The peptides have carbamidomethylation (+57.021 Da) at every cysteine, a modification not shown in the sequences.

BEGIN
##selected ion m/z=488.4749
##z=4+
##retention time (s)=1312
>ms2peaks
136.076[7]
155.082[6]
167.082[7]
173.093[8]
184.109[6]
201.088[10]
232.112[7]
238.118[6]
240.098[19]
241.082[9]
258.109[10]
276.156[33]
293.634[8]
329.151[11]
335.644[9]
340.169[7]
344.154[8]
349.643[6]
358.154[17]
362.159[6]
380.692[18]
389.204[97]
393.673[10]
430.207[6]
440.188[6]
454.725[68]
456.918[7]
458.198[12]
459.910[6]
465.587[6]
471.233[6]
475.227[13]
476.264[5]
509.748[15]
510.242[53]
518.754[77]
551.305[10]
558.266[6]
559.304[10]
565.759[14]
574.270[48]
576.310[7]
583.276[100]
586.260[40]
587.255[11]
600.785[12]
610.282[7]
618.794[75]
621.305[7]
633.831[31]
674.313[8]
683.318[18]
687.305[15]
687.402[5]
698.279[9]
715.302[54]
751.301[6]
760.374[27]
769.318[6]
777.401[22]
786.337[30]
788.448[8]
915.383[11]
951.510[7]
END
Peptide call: DGREQEAEQMPEYRGR, secure
PTMs: none; Formula: C78H123N27O30S; Monoisotopic mass: 1949.8650 Da; Error: +2.8 ppm; Explained intensity: 80%; Protein match: Butyrophilin subfamily 1 member A1 (BTN1A1, Q13410); Protein's organism: Homo sapiens; Measured neutral mass: 1949.870 Da; Order not fixed by the main ion series: D1-E4, P11-E12, Y13-R16
Fragment assignments: 551.31 y(4), 276.16 y(4)++, 777.40 y(6), 389.20 y(6)++, 454.73 y(7)++, 518.75 y(8)++, 583.28 y(9)++, 618.79 y(10)++, 683.32 y(11)++, 458.20 b(4), 586.26 b(5), 293.63 b(5)++, 715.30 b(6), 358.15 b(6)++, 786.34 b(7), 393.67 b(7)++, 915.38 b(8), 760.37 y(6)-NH3, 380.69 y(6)-NH3++, 509.75 y(8)-H2O++, 510.24 y(8)-NH3++, 574.27 y(9)-H2O++, 610.28 y(10)-NH3++, 674.31 y(11)-H2O++, 440.19 b(4)-H2O, 698.28 b(6)-NH3, 349.64 b(6)-NH3++, 769.32 b(7)-NH3, 430.21 a(4), 558.27 a(5), 687.31 a(6), 173.09 internal EA-CO, 201.09 internal EA, 240.10 internal EQ-H2O, 258.11 internal EQ, 471.23 internal GREQ, 136.08 immonium Y
Probable co-eluting peptide: AKDTVYTKGRVMP/3 at m/z 489.27, with 559.30 y(5), 687.40 y(6), 788.45 y(7), 951.51 y(8)

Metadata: The biological source of the sample is Homo sapiens. Experimental condition: material: breast milk. The digestion used trypsin. Which fragmentation method? HCD.